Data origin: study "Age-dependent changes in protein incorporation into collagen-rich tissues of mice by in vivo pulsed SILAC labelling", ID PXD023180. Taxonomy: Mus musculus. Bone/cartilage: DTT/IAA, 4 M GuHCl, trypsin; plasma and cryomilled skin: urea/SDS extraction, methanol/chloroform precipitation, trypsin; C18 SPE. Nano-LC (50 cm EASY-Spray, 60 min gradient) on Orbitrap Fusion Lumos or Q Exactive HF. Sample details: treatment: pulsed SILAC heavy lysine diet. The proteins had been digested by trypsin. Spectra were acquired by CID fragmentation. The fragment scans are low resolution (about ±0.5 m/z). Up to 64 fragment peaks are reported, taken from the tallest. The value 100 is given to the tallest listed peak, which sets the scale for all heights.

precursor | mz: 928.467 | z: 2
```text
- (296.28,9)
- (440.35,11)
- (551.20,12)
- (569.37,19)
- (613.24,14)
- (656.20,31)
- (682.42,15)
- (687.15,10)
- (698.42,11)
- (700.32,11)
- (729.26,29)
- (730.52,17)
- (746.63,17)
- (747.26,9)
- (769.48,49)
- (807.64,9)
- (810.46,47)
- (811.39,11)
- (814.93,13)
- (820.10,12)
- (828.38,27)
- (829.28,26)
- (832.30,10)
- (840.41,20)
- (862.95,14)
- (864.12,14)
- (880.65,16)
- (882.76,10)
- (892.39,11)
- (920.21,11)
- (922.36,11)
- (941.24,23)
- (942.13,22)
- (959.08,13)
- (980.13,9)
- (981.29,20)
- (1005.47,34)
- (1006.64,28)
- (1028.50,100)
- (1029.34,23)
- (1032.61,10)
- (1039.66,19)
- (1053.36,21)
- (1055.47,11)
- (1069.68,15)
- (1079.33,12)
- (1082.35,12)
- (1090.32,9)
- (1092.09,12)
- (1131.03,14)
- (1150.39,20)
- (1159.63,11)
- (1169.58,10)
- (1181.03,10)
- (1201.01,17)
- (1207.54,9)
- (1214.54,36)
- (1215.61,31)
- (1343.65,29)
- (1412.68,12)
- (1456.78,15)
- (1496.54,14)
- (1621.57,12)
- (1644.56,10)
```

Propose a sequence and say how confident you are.
* AQAELESVSTALSEAESK[Label:13C(6)] (confidence 99%)

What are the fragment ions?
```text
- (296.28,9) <unknown>
- (440.35,11) <y4+>
- (551.20,12) <y5-H2O+>
- (569.37,19) <y5+>
- (613.24,14) <unknown>
- (656.20,31) <y6+>
- (682.42,15) <unknown>
- (687.15,10) <unknown>
- (698.42,11) <unknown>
- (700.32,11) <unknown>
- (729.26,29) <b7+>
- (730.52,17) <unknown>
- (746.63,17) <unknown>
- (747.26,9) <unknown>
- (769.48,49) <y7+>
- (807.64,9) <unknown>
- (810.46,47) <b8-H2O+>
- (811.39,11) <unknown>
- (814.93,13) <unknown>
- (820.10,12) <unknown>
- (828.38,27) <b8+>
- (829.28,26) <unknown>
- (832.30,10) <unknown>
- (840.41,20) <y8+>
- (862.95,14) <unknown>
- (864.12,14) <unknown>
- (880.65,16) <unknown>
- (882.76,10) <unknown>
- (892.39,11) <unknown>
- (920.21,11) <unknown>
- (922.36,11) <unknown>
- (941.24,23) <y9+>
- (942.13,22) <unknown>
- (959.08,13) <unknown>
- (980.13,9) <unknown>
- (981.29,20) <unknown>
- (1005.47,34) <unknown>
- (1006.64,28) <unknown>
- (1028.50,100) <y10+>
- (1029.34,23) <y10+ isotope>
- (1032.61,10) <unknown>
- (1039.66,19) <unknown>
- (1053.36,21) <unknown>
- (1055.47,11) <unknown>
- (1069.68,15) <unknown>
- (1079.33,12) <unknown>
- (1082.35,12) <unknown>
- (1090.32,9) <unknown>
- (1092.09,12) <unknown>
- (1131.03,14) <unknown>
- (1150.39,20) <unknown>
- (1159.63,11) <unknown>
- (1169.58,10) <unknown>
- (1181.03,10) <unknown>
- (1201.01,17) <unknown>
- (1207.54,9) <unknown>
- (1214.54,36) <y12+>
- (1215.61,31) <y12+ isotope>
- (1343.65,29) <y13+>
- (1412.68,12) <unknown>
- (1456.78,15) <y14+>
- (1496.54,14) <unknown>
- (1621.57,12) <unknown>
- (1644.56,10) <unknown>
```

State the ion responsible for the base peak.
m/z 1028.50: y10+, the last 10 residues (STALSEAESK), charge 1+.